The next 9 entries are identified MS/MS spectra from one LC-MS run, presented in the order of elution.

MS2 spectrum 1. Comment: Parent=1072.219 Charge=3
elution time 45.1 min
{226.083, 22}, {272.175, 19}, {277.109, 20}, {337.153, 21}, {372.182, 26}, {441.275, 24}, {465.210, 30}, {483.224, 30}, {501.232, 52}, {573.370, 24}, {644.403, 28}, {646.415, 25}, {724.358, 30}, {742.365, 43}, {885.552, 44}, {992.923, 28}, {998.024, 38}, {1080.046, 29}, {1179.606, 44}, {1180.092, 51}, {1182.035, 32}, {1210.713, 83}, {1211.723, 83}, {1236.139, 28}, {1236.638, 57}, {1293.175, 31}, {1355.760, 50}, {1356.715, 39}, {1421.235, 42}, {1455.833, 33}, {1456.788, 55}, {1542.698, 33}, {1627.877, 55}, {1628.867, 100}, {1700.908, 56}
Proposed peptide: ENKEQIIAEYGTHAGDTGSPEVQIALLTAR with an M+3 precursor
Certainty: 90%
Calculated monoisotopic mass: 3210.6157 Da | Share of listed intensity explained: 46% | Bonds covered: 9 of 29 | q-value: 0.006 | Precursor neutral mass: 3213.635 Da (M+3 peak)
Peaks accounted for: 573.370: y5, 644.403: y6, 885.552: y8, 1210.713: y11, 1455.833: y14, 1627.877: y16, 372.182: b3, 501.232: b4, 742.365: b6, 226.083: b2-H2O, 483.224: b4-H2O, 724.358: b6-H2O, 1211.723: y11 M+1, 1628.867: y16 M+1

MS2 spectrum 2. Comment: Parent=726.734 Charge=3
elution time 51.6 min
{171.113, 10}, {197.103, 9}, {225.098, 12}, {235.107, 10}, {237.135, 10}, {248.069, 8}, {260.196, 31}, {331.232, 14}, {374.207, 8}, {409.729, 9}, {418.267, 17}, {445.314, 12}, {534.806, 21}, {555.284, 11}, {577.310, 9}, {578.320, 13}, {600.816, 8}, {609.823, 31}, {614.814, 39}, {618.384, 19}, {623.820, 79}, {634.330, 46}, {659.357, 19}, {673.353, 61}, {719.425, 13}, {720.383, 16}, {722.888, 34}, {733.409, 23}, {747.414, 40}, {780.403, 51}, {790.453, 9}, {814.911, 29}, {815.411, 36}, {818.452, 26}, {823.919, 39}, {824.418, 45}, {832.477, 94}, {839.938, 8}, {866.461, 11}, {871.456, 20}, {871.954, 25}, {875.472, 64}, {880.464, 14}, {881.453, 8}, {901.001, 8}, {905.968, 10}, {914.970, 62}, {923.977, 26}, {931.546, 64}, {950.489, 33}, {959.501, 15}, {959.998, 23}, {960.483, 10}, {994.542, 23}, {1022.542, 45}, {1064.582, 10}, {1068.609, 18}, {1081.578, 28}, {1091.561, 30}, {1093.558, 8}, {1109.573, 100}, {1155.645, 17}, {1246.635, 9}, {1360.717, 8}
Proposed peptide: RTFATGIAGFSHVVDSLSAIK with an M+1 precursor
Certainty: 99%
Calculated monoisotopic mass: 2176.1641 Da | Share of listed intensity explained: 89% | Bonds covered: 15 of 20 | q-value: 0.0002 | Precursor neutral mass: 2177.180 Da (M+1 peak)
Peaks accounted for: 260.196: y2, 331.232: y3, 418.267: y4, 618.384: y6, 733.409: y7, 832.477: y8, 931.546: y9, 1068.609: y10, 534.806: y10 2+, 1155.645: y11, 578.320: y11 2+, 577.310: b5, 634.330: b6, 747.414: b7, 374.207: b7 2+, 818.452: b8, 409.729: b8 2+, 875.472: b9, 1022.542: b10, 1109.573: b11, 1246.635: b12, 623.820: b12 2+, 673.353: b13 2+, 722.888: b14 2+, 780.403: b15 2+, 823.919: b16 2+, 880.464: b17 2+, 923.977: b18 2+, 959.501: b19 2+, 1091.561: b11-H2O, 614.814: b12-H2O 2+, 814.911: b16-H2O 2+, 815.411: b16-NH3 2+, 871.456: b17-H2O 2+, 871.954: b17-NH3 2+, 914.970: b18-H2O 2+, 950.489: b19-H2O 2+, 719.425: a7, 790.453: a8, 994.542: a10, 1081.578: a11, 171.113: internal-GI, 197.103: internal-SH-CO, 225.098: internal-SH, 235.107: internal-FS, 237.135: internal-HV, 824.418: b16 2+ M+1, 959.998: b19 2+ M+1

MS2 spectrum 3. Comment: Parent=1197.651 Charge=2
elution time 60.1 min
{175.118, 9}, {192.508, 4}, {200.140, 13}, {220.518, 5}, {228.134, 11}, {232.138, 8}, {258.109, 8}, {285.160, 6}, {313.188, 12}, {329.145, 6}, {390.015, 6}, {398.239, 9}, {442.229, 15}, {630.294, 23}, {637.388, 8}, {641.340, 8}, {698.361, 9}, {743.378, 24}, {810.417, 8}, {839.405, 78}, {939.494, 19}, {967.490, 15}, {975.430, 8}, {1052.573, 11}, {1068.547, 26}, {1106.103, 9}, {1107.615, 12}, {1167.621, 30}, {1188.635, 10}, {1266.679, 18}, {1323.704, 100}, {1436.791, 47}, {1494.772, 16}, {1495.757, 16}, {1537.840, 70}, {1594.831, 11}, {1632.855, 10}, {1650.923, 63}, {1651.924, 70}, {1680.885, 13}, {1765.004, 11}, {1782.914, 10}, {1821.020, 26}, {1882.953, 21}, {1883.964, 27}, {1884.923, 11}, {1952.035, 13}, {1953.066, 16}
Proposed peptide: IAQEMGILTIGVVTKPFSFEGR with an M+1 precursor
Certainty: 99%
Calculated monoisotopic mass: 2392.2825 Da | Share of listed intensity explained: 72% | Bonds covered: 16 of 21 | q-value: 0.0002 | Precursor neutral mass: 2393.287 Da (M+1 peak)
Peaks accounted for: 175.118: y1, 232.138: y2, 839.405: y7, 967.490: y8, 1068.547: y9, 1167.621: y10, 1266.679: y11, 1323.704: y12, 1436.791: y13, 1537.840: y14, 1650.923: y15, 1821.020: y17, 1952.035: y18, 313.188: b3, 442.229: b4, 630.294: b6, 743.378: b7, 1651.924: b16, 939.494: b9-H2O, 1052.573: b10-H2O, 1188.635: p-NH3 2+, 258.109: internal-QE, 329.145: internal-AQE

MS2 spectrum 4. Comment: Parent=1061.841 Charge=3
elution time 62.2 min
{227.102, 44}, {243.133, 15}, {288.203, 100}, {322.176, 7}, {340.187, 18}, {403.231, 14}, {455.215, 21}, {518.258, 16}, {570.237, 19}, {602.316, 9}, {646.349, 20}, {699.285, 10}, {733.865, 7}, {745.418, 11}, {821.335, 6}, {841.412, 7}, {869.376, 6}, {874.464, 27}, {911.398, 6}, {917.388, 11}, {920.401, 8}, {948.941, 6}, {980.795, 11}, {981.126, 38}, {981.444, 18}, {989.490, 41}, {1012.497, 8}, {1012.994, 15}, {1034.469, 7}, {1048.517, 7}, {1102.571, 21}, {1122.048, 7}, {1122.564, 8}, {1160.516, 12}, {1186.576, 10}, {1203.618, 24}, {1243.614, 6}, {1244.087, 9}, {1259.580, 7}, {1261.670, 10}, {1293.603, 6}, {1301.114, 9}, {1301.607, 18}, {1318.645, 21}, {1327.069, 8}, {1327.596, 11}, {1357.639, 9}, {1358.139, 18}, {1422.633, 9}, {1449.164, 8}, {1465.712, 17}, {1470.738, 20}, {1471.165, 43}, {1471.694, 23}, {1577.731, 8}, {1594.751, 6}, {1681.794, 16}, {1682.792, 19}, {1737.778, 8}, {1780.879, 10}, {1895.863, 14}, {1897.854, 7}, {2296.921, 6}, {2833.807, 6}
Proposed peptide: ELPELDDEFAKDVSEFDTLDEVKDDLR with an M+1 precursor
Certainty: 99%
Calculated monoisotopic mass: 3181.4827 Da | Share of listed intensity explained: 71% | Bonds covered: 20 of 26 | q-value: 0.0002 | Precursor neutral mass: 3182.501 Da (M+1 peak)
Peaks accounted for: 288.203: y2, 403.231: y3, 518.258: y4, 646.349: y5, 745.418: y6, 874.464: y7, 989.490: y8, 1102.571: y9, 1203.618: y10, 602.316: y10 2+, 1318.645: y11, 1465.712: y12, 1594.751: y13, 1681.794: y14, 841.412: y14 2+, 1780.879: y15, 1895.863: y16, 1012.497: y17 2+, 1301.114: y22 2+, 1357.639: y23 2+, 980.795: y25 3+, 243.133: b2, 340.187: b3, 1186.576: y10-NH3, 1301.607: y11-NH3, 1577.731: y13-NH3, 322.176: b3-H2O, 981.444: b17-H2O 2+, 227.102: internal-PE, 455.215: internal-PELD, 570.237: internal-PELDD, 699.285: internal-PELDDE, 981.126: y25 3+ M+1, 1012.994: y17 2+ M+1, 1358.139: y23 2+ M+1, 1682.792: y14 M+1

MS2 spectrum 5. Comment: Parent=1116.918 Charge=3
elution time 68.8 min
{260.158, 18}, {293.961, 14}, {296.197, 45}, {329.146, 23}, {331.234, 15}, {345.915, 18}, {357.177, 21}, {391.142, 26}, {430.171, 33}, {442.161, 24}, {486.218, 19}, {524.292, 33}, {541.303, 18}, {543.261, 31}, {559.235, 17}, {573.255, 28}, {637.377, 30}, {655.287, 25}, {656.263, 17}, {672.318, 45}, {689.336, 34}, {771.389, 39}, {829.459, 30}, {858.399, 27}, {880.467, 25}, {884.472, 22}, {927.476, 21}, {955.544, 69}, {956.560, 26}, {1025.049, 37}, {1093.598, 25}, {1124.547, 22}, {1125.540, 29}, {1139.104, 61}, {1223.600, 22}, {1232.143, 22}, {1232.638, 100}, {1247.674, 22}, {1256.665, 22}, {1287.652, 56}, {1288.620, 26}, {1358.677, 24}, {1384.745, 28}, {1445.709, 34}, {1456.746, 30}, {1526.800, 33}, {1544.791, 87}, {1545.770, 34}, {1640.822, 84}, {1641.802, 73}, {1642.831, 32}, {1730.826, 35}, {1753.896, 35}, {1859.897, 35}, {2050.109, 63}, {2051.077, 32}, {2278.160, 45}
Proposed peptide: VIVNDTEIWPMPVVIGQAEYHPDILGELAK with an M+2 precursor
Certainty: 90%
Calculated monoisotopic mass: 3345.7319 Da | Share of listed intensity explained: 34% | Bonds covered: 9 of 29 | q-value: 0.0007 | Precursor neutral mass: 3347.732 Da (M+2 peak)
Peaks accounted for: 331.234: y3, 955.544: y9, 1640.822: y15, 1753.896: y16, 1025.049: y19 2+, 1139.104: y21 2+, 1232.143: y22 2+, 541.303: b5, 771.389: b7, 884.472: b8, 296.197: internal-PVV, 329.146: internal-VND, 430.171: internal-EYH, 524.292: internal-PMPVV, 637.377: internal-PMPVVI, 1232.638: y22 2+ M+1

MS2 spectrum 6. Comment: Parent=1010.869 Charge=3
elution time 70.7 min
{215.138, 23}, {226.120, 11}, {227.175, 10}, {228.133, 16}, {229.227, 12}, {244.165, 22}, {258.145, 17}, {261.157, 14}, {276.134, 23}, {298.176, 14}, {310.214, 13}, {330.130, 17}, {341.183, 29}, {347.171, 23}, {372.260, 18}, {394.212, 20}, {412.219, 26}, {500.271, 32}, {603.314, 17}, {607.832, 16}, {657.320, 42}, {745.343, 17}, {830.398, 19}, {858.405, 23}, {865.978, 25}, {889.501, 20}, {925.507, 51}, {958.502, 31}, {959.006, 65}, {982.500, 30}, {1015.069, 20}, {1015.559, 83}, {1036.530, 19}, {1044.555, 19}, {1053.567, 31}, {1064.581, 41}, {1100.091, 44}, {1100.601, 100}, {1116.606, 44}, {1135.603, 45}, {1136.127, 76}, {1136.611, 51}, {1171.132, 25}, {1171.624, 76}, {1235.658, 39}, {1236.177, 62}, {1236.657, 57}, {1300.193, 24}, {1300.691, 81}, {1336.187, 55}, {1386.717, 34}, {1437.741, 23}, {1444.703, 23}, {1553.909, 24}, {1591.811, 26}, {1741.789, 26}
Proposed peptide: GVTTAEEAAAVIGEGLQAFTIPGSVAEQRR with an M+2 precursor
Certainty: 90%
Calculated monoisotopic mass: 3027.5625 Da | Share of listed intensity explained: 41% | Bonds covered: 9 of 29 | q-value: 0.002 | Precursor neutral mass: 3029.585 Da (M+2 peak)
Peaks accounted for: 500.271: y9 2+, 958.502: y18 2+, 1064.581: y20 2+, 1100.091: y21 2+, 1135.603: y22 2+, 1171.132: y23 2+, 1235.658: y24 2+, 1300.193: y25 2+, 258.145: b3, 830.398: b9, 341.183: b4-H2O, 412.219: b5-H2O, 982.500: b11-H2O, 330.130: internal-AEE, 347.171: internal-QAF, 959.006: y18 2+ M+1, 1100.601: y21 2+ M+1, 1171.624: y23 2+ M+1, 1300.691: y25 2+ M+1

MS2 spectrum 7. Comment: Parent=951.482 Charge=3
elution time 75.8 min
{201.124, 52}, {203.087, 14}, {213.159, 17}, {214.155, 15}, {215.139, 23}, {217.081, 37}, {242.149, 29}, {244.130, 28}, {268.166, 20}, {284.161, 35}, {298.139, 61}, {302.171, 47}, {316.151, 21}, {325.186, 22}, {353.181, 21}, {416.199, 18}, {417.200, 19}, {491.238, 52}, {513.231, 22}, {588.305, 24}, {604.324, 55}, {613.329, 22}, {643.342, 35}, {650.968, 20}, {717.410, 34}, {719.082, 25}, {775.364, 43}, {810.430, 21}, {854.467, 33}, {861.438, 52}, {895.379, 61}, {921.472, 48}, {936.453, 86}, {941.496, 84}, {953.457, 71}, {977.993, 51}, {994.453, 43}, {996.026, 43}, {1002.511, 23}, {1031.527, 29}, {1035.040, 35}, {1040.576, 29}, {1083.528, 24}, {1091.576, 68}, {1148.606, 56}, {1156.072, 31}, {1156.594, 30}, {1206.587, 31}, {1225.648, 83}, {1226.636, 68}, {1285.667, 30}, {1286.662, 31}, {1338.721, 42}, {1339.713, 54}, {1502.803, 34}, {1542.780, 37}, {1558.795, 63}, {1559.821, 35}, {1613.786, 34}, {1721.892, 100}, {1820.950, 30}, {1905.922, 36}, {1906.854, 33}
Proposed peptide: DTVTNMQAGLVYGYIGQVSHIIGQMR with an M+1 precursor
Certainty: 98%
Calculated monoisotopic mass: 2850.4157 Da | Share of listed intensity explained: 42% | Bonds covered: 15 of 25 | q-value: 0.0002 | Precursor neutral mass: 2851.424 Da (M+1 peak)
Peaks accounted for: 491.238: y4, 604.324: y5, 717.410: y6, 854.467: y7, 941.496: y8, 1040.576: y9, 1225.648: y11, 613.329: y11 2+, 1338.721: y12, 1558.795: y14, 1721.892: y15, 861.438: y15 2+, 1820.950: y16, 996.026: y18 2+, 217.081: b2, 316.151: b3, 417.200: b4, 298.139: b3-H2O, 513.231: b5-H2O, 242.149: internal-AGL, 284.161: internal-TVT-H2O, 302.171: internal-TVT, 1339.713: y12 M+1

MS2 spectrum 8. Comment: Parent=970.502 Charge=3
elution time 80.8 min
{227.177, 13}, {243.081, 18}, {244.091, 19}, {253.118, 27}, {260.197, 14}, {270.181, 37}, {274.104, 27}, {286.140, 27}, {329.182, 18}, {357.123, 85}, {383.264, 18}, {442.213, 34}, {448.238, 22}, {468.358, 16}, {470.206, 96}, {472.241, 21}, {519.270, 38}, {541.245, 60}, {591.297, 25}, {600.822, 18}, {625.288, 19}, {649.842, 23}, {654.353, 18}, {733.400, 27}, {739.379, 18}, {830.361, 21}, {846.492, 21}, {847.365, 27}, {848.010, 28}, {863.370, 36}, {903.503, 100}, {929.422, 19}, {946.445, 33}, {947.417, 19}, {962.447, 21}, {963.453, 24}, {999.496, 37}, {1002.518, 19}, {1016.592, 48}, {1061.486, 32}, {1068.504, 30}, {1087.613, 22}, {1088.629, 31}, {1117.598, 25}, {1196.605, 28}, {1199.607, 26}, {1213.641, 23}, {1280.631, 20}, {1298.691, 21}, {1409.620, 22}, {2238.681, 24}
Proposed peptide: GIVIANTGGYC(cam)DDAVAELAIGLTLAC(cam)LR with an M+3 precursor
Certainty: 85%
Calculated monoisotopic mass: 2905.4678 Da | Share of listed intensity explained: 24% | Bonds covered: 9 of 27 | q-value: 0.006 | Precursor neutral mass: 2908.484 Da (M+3 peak)
Peaks accounted for: 448.238: y3, 519.270: y4, 733.400: y6, 846.492: y7, 903.503: y8, 1016.592: y9, 1087.613: y10, 270.181: b3, 383.264: b4, 286.140: internal-DAV

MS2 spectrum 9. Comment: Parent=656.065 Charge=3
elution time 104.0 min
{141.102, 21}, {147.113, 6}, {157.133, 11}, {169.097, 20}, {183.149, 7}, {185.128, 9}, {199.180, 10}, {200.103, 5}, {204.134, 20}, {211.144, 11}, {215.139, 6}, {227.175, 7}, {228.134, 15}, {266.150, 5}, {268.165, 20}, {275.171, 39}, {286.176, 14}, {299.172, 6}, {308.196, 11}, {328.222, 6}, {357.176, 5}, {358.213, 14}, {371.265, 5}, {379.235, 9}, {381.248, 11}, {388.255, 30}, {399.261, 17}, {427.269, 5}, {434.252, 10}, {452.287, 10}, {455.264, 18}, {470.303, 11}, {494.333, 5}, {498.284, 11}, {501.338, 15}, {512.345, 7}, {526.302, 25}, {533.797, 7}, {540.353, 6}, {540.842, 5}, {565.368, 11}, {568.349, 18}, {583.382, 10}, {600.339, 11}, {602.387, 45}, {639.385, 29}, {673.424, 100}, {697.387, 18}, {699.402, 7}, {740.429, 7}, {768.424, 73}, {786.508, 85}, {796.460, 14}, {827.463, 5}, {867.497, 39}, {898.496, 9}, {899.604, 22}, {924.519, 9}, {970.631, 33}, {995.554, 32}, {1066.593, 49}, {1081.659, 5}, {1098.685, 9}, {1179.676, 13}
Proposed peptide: APPLFIEVQAILATLLAGK with an M+1 precursor
Certainty: 98%
Calculated monoisotopic mass: 1964.1710 Da | Share of listed intensity explained: 85% | Bonds covered: 17 of 18 | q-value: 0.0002 | Precursor neutral mass: 1965.173 Da (M+1 peak)
Peaks accounted for: 147.113: y1, 204.134: y2, 275.171: y3, 388.255: y4, 501.338: y5, 602.387: y6, 673.424: y7, 786.508: y8, 970.631: y10, 1098.685: y11, 169.097: b2, 266.150: b3, 379.235: b4, 526.302: b5, 639.385: b6, 768.424: b7, 867.497: b8, 995.554: b9, 1066.593: b10, 1179.676: b11, 1081.659: y11-NH3, 540.842: y11-H2O 2+, 141.102: a2, 740.429: a7, 157.133: internal-AI-CO, 183.149: internal-PL-CO, 185.128: internal-AI, 199.180: internal-IL-CO, 200.103: internal-QA, 211.144: internal-PL, 215.139: internal-TL, 227.175: internal-IL, 228.134: internal-VQ, 268.165: internal-LAT-H2O, 286.176: internal-LAT, 299.172: internal-VQA, 308.196: internal-PPL, 328.222: internal-TLL, 357.176: internal-EVQ, 358.213: internal-PLF, 399.261: internal-ILAT, 455.264: internal-PPLF, 568.349: internal-PPLFI, 600.339: internal-PLFIE, 697.387: internal-PPLFIE, 699.402: internal-PLFIEV

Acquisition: The study covers Anaerostipes caccae and Pseudoramibacter alactolyticus. Experimental condition: material: cells; time: mid-exponential phase. Peptides were produced with trypsin as the protease. Fragmentation was carried out by HCD, with Q Exactive as the instrument.